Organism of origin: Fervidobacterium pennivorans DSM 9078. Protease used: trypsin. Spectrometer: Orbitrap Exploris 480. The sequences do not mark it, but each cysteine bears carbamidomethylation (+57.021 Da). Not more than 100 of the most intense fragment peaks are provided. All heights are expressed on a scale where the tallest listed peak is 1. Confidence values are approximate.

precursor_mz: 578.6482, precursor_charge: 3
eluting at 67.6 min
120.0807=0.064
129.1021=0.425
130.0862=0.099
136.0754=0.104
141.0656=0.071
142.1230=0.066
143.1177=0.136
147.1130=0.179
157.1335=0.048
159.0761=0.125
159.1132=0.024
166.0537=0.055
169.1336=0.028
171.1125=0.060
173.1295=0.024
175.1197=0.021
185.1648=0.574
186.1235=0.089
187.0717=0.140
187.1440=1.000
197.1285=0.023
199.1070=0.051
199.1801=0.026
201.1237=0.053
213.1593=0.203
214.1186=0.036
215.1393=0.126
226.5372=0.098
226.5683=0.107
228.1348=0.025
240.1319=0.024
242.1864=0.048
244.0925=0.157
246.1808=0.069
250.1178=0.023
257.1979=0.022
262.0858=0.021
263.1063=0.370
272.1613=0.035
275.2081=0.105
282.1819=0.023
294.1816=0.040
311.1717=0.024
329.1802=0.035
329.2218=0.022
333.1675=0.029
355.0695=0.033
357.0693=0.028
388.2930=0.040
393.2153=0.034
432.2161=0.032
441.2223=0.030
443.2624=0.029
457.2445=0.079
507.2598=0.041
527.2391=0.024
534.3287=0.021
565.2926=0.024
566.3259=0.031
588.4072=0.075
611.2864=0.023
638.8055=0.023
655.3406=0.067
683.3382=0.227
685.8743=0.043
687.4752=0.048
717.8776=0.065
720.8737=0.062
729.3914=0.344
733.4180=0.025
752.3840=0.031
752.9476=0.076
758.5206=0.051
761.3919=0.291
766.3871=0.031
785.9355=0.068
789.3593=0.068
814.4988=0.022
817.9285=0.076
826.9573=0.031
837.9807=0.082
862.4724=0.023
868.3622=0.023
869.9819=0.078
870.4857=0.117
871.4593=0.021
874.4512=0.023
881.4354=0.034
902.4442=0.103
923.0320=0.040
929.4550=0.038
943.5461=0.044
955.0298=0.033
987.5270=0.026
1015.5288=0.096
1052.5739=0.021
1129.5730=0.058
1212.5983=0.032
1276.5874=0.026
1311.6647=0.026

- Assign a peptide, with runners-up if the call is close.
  VLSGMDRLEIINM(+15.99)VK (99%)

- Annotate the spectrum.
  129.10 is y1-H2O, 130.09 is y1-NH3, 147.11 is y1, 185.16 is a2, 213.16 is b2, 246.18 is y2, 282.18 is b3-H2O, 393.22 is y3, 443.26 is y4-CH4SO, 507.26 is y4, 534.33 is y9-CH4SO++, 566.33 is y9++, 685.87 is y12-CH4SO++, 717.88 is y12++, 729.39 is y13-CH4SO++, 733.42 is y6, 752.38 is y13-H2O++, 761.39 is y13++, 785.94 is y14-CH4SO++, 817.93 is y14++, 862.47 is y7

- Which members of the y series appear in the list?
  y1, y2, y3, y4, y6, y7, y9, y12, y13 and y14.

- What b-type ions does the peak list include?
  b2.